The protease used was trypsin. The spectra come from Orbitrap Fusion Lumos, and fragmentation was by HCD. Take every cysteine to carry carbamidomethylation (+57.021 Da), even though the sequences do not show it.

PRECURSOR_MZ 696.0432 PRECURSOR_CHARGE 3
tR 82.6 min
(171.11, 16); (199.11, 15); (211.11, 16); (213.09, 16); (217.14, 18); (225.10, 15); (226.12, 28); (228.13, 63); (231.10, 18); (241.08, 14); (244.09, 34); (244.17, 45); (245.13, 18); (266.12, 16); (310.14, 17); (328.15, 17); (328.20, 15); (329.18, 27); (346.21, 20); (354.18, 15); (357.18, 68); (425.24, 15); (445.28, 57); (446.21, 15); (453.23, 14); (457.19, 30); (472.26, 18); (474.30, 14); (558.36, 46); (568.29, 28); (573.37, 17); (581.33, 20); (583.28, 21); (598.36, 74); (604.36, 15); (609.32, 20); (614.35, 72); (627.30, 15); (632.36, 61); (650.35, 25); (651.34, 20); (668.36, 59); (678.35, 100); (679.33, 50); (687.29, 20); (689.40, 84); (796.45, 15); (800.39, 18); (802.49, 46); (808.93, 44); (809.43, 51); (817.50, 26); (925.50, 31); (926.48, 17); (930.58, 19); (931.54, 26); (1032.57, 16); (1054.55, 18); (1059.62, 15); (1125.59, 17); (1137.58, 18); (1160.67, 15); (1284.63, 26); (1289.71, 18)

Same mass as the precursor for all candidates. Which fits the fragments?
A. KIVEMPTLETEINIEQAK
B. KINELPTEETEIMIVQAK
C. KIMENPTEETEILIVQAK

B
b and y ions with a match: 1 for A, 10 for B and 3 for C.

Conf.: confident, 99%
Assigned peaks: int(PTE-H2O) (310.14), int(PTE) (328.15), y(3)-H2O (328.20), y(3)-NH3 (329.18), y(3) (346.21), int(INE) (357.18), y(4) (445.28), int(PTEE) (457.19), y(5) (558.36), b(5)-NH3 (581.33), b(5) (598.36), int(PTEETE) (687.29), y(6) (689.40), y(7) (802.49), b(8) (925.50), b(16)-NH3^2 (926.48), y(9) (1032.57), b(9) (1054.55), b(10)-H2O (1137.58), b(11) (1284.63)